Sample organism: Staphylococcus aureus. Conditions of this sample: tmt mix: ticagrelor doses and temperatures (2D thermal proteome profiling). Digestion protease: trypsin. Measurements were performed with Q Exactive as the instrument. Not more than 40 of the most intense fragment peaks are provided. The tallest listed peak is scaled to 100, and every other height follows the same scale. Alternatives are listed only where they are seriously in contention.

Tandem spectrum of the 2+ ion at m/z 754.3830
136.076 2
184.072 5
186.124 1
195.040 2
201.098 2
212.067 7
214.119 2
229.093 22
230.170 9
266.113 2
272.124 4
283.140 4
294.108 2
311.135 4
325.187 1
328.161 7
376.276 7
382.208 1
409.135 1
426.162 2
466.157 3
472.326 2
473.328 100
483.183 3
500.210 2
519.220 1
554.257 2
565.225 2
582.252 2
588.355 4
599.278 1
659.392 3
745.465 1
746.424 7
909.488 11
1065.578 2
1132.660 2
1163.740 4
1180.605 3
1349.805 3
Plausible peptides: {"NNVDGVYSADPK(+229.16)": 0.99}
PTMs: a TMT 6/10/11-plex tag on K12
Formula: C62[13C]4H103N16[15N]O23
Calculated mass: 1506.7517 Da
Share of listed intensity explained: 85%
Cleavages seen: 10 of 11
Protein: Uridylate kinase (pyrH, P65935)
Protein positions: 164-175
Protein's organism: Staphylococcus aureus
Observed mass: 1506.751 Da
Peak annotations: 473.328 y2 | 229.093 b2 | 909.488 y6 | 230.170 tag ion | 376.276 y1 | 212.067 b2-NH3 | 746.424 y5 | 328.161 b3 | 588.355 y3 | 272.124 int. VDG | 311.135 b3-NH3 | 483.183 b5-NH3 | 659.392 y4 | 1180.605 y9 | 201.098 a2 | 1065.578 y8 | 136.076 imm Y | 500.210 b5 | 582.252 b6-NH3 | 426.162 b4-NH3 | 214.119 int. NV | 186.124 int. NV-CO | 599.278 b6